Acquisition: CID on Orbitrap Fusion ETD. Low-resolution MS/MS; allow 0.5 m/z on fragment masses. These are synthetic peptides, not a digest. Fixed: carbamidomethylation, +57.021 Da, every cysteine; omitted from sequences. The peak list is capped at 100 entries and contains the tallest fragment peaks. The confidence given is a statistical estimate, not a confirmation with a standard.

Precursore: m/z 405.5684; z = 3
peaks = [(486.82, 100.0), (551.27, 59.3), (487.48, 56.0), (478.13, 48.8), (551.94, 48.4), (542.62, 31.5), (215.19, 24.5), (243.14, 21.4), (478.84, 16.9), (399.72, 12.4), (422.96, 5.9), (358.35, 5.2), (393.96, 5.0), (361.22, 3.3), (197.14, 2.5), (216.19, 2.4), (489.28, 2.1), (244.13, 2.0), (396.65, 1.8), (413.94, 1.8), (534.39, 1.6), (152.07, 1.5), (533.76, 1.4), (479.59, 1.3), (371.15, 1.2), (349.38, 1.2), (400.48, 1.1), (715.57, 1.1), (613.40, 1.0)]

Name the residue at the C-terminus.
R (arginine).

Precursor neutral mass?
1213.683 Da, obtained as 3 × (m/z − 1.00728).

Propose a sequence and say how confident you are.
LEQELLKWR (firm, 99%)

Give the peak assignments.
{"215.19": "a2", "243.14": "b2", "358.35": "y5++", "361.22": "y2", "399.72": "precursor-H2O+++", "422.96": "y6++", "486.82": "y7++", "489.28": "y3", "551.27": "y8++"}

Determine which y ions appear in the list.
y2, y3, y5, y6, y7 and y8.

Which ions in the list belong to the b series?
b2.

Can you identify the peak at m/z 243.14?
Ion b2 is the peak at m/z 243.14: the first 2 residues (LE), charge 1+.